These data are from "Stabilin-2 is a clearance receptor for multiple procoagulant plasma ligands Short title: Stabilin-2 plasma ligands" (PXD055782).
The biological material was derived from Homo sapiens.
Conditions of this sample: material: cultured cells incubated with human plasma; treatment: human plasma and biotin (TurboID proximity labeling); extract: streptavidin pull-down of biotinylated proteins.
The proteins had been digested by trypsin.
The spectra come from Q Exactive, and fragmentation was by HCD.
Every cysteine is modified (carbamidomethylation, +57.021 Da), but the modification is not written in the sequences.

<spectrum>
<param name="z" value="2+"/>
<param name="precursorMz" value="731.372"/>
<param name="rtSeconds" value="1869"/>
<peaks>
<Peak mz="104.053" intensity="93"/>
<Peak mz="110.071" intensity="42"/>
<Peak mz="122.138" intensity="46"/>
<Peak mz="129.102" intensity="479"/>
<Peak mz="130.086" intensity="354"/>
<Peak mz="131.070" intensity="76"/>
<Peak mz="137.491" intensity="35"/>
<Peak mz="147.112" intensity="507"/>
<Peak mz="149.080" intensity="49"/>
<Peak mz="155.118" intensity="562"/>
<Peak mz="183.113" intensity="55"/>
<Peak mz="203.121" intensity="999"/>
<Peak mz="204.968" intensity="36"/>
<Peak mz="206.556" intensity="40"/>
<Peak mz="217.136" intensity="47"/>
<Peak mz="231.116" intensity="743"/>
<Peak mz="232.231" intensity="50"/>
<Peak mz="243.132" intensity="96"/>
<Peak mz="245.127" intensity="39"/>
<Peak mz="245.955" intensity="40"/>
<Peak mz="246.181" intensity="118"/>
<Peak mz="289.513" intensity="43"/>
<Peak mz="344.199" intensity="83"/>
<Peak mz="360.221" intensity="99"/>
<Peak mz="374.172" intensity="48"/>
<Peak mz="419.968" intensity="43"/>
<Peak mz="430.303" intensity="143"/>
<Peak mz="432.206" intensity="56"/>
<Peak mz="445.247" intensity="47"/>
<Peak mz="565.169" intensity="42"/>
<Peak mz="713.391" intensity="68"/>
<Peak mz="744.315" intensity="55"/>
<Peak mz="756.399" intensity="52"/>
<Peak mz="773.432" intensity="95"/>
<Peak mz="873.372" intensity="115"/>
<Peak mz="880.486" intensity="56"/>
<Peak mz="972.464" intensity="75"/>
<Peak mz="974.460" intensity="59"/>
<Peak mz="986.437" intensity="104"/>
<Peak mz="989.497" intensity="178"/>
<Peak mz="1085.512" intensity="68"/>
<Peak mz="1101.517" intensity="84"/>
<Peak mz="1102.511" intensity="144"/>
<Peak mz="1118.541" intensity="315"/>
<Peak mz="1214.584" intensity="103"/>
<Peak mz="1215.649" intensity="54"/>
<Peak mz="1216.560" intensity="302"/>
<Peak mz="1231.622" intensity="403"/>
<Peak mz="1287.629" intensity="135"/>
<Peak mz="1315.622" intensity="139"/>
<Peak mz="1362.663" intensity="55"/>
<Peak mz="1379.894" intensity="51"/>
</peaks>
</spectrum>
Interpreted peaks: y1 = 147.112, y2 = 246.181, y3 = 360.221, y8 = 989.497, y9 = 1118.541, y10 = 1231.622, y11 = 1362.663, b2 = 231.116, b3 = 344.199, b8 = 974.460, b9 = 1102.511, b10 = 1216.560, b11 = 1315.622, y1-H2O = 129.102, y1-NH3 = 130.086, y6-NH3 = 756.399, y8-NH3 = 972.464, y9-NH3 = 1101.517, a2 = 203.121, a11 = 1287.629, LE internal = 243.132, MLE internal = 374.172, imm(M) = 104.053
Putative IDs:
1. VMLESEREQNVK 99%
Mods: none | Molecular formula: C60H104N18O22S | Monoisotopic mass: 1460.7293 Da | Matched intensity: 71% | Backbone bonds with an ion: 8 of 11 | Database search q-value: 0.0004 | Observed mass: 1460.729 Da